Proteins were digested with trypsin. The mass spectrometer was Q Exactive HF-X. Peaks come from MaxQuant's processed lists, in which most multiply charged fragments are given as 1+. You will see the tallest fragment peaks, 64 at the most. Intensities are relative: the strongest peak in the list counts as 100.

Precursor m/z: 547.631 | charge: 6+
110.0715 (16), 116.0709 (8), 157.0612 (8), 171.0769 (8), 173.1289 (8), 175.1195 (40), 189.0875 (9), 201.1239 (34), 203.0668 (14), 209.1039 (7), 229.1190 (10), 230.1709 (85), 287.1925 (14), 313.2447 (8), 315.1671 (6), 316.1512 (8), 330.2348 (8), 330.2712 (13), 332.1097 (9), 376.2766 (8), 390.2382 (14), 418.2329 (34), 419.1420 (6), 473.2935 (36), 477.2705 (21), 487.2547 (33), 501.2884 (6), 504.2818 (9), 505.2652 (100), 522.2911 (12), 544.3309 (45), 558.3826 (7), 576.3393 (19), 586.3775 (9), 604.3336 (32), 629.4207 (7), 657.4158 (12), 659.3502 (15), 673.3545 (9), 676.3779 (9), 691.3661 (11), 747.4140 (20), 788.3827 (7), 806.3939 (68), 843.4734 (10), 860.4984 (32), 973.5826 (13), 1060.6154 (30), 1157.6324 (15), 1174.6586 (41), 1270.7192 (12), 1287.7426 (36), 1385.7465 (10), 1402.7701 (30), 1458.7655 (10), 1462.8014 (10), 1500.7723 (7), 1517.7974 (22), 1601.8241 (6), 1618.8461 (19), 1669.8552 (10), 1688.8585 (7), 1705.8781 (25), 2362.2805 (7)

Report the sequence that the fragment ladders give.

Neutral mass 3279.742 Da (precursor m/z 547.631, 6+).

Reading from the C-terminal end, the y series starts at water plus a proton (19.018):
y1 175.1195: +156.1017 = R
y(n) 676.3779: +501.2584 = residues left unassigned
y(n) 747.4140: +71.0361 = A
y(n) 860.4984: +113.0844 = L/I
y(n) 973.5826: +113.0842 = L/I
y(n) 1060.6154: +87.0328 = S
y(n) 1174.6586: +114.0432 = N
y(n) 1287.7426: +113.0840 = L/I
y(n) 1402.7701: +115.0275 = D
y(n) 1517.7974: +115.0273 = D
y(n) 1618.8461: +101.0487 = T
y(n) 1705.8781: +87.0320 = S
y(n) 2362.2805: +656.4024 = residues left unassigned
Subtract the last y ion from the whole peptide (MH+): 918.47 = residues left unassigned

The b series goes from the N-terminus, and its starting value is a proton (1.007):
b1 287.1925: +286.1852 = G with the terminal +229.16
b2 418.2329: +131.0404 = M
b3 505.2652: +87.0323 = S
b4 604.3336: +99.0684 = V
b5 691.3661: +87.0325 = S
b6 806.3939: +115.0278 = D
b(n) 1462.8014: +656.4075 = residues left unassigned

Joining the ladders at b 806.3939 and y 2362.2805: 113.08 = L/I
Joining the ladders at b 1462.8014 and y 2362.2805: 543.33 = a gap that could be K(+229.16) + W
Joining the ladders at b 1462.8014 and y 1705.8781: 113.08 = L/I

Putting the steps together: [TMT6plex]-GMSVSDL[543.33]LSTDDLNSLLA[501.2584]R. This is not a full sequence. Any L could be I.

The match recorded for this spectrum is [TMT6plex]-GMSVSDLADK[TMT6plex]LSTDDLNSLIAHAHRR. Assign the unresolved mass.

543.33 Da is ADK[TMT6plex], whose residues add up to 543.322.
501.2584 Da is HAHR, whose residues add up to 501.256.
Its calculated mass is 3279.740 Da, and the precursor gives 3279.742.

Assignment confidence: 99%
Marked peaks: 505.2652 -> b3 | 230.1709 -> intact tag | 806.3939 -> b6 | 544.3309 -> internal ADK[TMT6plex] | 1174.6586 -> y10 | 175.1195 -> y1 | 1287.7426 -> y11 | 473.2935 -> internal DK[TMT6plex] | 201.1239 -> internal LS | 418.2329 -> b2 | 487.2547 -> b3-H2O | 604.3336 -> b4 | 860.4984 -> y7 | 1060.6154 -> y9 | 1402.7701 -> y12 | 1705.8781 -> y15 | 1517.7974 -> y13 | 477.2705 -> a3 | 747.4140 -> y6 | 1618.8461 -> y14 | 576.3393 -> a4 | 110.0715 -> H immonium | 1157.6324 -> y10-NH3 | 659.3502 -> y5-NH3 | 390.2382 -> a2 | 287.1925 -> b1 | 203.0668 -> internal SD | 973.5826 -> y8 | 657.4158 -> internal LADK[TMT6plex] | 522.2911 -> y4-NH3 | 1270.7192 -> y11-NH3 | 691.3661 -> b5 | 1385.7465 -> y12-NH3 | 843.4734 -> y7-NH3 | 229.1190 -> internal DL | 1462.8014 -> b10 | 673.3545 -> b5-H2O | 676.3779 -> y5 | 332.1097 -> internal TDD | 586.3775 -> internal DK[TMT6plex]L | 189.0875 -> internal ST | 173.1289 -> internal LS-CO | 171.0769 -> internal ST-H2O | 316.1512 -> internal SDL | 209.1039 -> internal AH | 1500.7723 -> y13-NH3 | 1688.8585 -> y15-NH3 | 558.3826 -> internal K[TMT6plex]LS | 2362.2805 -> y19 | 788.3827 -> b6-H2O | 1601.8241 -> y14-NH3 | 315.1671 -> internal LNS | 419.1420 -> internal STDD